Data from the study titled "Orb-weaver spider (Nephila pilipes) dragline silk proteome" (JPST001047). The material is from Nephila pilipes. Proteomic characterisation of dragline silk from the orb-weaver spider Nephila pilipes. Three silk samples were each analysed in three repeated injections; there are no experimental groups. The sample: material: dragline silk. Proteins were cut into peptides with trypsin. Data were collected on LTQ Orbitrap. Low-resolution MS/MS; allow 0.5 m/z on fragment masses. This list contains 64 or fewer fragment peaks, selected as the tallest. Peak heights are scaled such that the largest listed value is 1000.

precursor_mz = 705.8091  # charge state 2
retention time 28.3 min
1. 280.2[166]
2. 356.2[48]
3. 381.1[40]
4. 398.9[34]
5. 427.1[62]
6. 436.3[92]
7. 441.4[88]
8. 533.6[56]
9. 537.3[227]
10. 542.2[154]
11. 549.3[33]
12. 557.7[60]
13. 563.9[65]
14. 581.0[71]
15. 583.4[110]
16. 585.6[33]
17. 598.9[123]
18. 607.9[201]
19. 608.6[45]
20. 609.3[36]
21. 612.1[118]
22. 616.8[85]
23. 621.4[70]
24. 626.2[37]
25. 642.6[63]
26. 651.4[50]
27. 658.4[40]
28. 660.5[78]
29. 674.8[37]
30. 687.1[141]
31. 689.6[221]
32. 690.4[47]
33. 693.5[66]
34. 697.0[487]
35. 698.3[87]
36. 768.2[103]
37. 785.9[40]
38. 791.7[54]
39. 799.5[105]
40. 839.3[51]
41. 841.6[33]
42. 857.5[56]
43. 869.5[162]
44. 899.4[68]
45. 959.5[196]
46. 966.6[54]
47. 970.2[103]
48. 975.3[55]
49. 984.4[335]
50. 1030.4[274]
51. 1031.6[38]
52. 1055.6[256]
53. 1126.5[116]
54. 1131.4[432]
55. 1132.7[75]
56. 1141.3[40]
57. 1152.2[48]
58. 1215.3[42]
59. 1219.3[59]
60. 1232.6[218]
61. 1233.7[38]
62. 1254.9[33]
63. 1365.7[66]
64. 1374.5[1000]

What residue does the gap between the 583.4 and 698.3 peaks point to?
Between the peaks lies a gap of 114.9, matching aspartate (D), for which the residue mass is 115.0.

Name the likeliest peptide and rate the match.
RIGNAADTC[+57.0215]ATTC[+57.0215]
Assignment confidence: 99%

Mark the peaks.
y2 (280.2), y3 (381.1), b4 (441.4), b6 (583.4), y5 (612.1), b12^2 (616.8), prec-18^2 (697.0), b7 (698.3), b8 (799.5), y8 (899.4), b9 (959.5), y9 (970.2), b10 (1030.4), b10 isotope (1031.6), b11 (1131.4), b12 (1232.6), b12 isotope (1233.7)

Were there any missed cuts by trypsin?
1, C-terminal to R1.

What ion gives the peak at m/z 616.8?
m/z 616.8 = b12^2; the first 12 residues (RIGNAADTCATT), charge 2+.

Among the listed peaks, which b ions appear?
b4, b6, b7, b8, b9, b10, b11 and b12.

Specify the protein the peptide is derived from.
Spider venom protein (NPIL_275751, A0A8X6U5C5), residues 326 to 338.